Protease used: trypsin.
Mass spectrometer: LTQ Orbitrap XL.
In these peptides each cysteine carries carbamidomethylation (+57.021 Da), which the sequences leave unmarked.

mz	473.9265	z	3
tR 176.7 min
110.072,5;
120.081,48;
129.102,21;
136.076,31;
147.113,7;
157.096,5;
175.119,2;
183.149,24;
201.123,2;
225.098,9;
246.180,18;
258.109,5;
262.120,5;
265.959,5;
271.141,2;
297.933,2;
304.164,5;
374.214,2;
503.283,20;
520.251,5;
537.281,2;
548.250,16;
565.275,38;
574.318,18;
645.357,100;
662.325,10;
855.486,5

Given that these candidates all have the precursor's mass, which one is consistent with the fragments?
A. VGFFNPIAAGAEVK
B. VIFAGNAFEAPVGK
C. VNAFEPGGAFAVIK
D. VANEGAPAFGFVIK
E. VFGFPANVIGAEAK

Which one? A, VGFFNPIAAGAEVK. Per candidate, the matched b and y ions number 10 for A, 1 for B, 1 for C, 1 for D and 2 for E.

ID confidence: high, 99%
Fragment ions:
645.357 y7
120.081 immonium F
565.275 b5
129.102 a2
503.283 y5
246.180 y2
574.318 y6
548.250 b5-NH3
662.325 b6
147.113 y1
258.109 internal-GAE
855.486 y9
262.120 internal-FN
304.164 b3
157.096 b2
271.141 internal-AAGA
537.281 a5